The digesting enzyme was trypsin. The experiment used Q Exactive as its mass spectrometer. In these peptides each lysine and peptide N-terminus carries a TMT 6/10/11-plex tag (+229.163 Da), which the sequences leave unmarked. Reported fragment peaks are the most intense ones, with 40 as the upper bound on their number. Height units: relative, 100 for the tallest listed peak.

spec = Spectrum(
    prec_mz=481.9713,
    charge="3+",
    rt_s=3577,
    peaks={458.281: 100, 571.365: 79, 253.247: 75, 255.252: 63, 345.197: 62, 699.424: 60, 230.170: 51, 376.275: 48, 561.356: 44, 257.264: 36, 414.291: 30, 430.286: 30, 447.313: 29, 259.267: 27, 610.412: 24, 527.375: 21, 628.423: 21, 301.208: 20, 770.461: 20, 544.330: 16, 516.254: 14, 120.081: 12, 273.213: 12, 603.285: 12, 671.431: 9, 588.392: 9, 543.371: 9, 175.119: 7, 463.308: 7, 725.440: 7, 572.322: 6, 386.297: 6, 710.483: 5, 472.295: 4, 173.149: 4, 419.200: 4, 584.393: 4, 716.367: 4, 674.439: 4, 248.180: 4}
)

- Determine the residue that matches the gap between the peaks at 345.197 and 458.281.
  Here the gap is 113.084, a match for leucine or isoleucine (L/I) with its residue mass of 113.084.

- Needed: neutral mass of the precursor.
  (m/z − 1.00728) × 3 = 1442.892 Da.

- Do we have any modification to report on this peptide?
  No modifications to list.

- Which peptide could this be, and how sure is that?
  DIIQALNAK (99%)

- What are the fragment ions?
  b2 458.281 | b3 571.365 | b1 345.197 | b4 699.424 | intact tag 230.170 | y1 376.275 | y3 561.356 | a2 430.286 | y2 447.313 | b5 770.461 | y3-NH3 544.330 | a4 671.431 | a3 543.371 | y4 674.439

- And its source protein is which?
  Phospholipase D (KIW84_058313, A0A9D4X3I6, Pisum sativum), residues 600 to 608.

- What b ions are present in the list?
  b1, b2, b3, b4 and b5.

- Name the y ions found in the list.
  y1, y2, y3 and y4.